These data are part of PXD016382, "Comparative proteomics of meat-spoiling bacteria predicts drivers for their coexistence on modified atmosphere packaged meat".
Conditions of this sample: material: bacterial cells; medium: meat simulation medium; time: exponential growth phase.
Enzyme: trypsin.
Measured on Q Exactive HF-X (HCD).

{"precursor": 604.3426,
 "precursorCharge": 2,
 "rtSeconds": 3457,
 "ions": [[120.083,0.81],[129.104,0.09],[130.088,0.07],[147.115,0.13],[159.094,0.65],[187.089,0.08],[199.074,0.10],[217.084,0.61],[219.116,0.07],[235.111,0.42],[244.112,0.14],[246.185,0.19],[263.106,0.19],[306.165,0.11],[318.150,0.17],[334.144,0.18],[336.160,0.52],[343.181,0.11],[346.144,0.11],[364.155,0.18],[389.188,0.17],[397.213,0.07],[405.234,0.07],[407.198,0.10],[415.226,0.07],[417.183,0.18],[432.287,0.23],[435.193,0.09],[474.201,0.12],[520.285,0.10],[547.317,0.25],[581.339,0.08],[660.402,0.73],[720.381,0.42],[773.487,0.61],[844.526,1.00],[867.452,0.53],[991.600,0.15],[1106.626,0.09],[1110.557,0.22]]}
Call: TN[+0.9840]FAIIDSVVK
Reliability: 99%
Molecular formula: C55H90N12O18 | Monoisotopic mass: 1206.6496 Da | Precursor error: +17.4 ppm | Matched intensity: 70% | Cleavages seen: 9 of 10 | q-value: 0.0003 | Measured neutral mass: 1206.671 Da
Explained peaks: imm. F (120.083), y1-H2O (129.104), y1-NH3 (130.088), y1 (147.115), b2-H2O (199.074), b2 (217.084), int FA (219.116), int N[+0.9840]F-CO (235.111), y2 (246.185), int N[+0.9840]F (263.106), int N[+0.9840]FA (334.144), a3 (336.160), b3-H2O (346.144), b3 (364.155), a4 (407.198), int IDSV (415.226), b4-H2O (417.183), y4 (432.287), b4 (435.193), y5 (547.317), y6 (660.402), y7 (773.487), y8 (844.526), y9 (991.600), y10 (1106.626)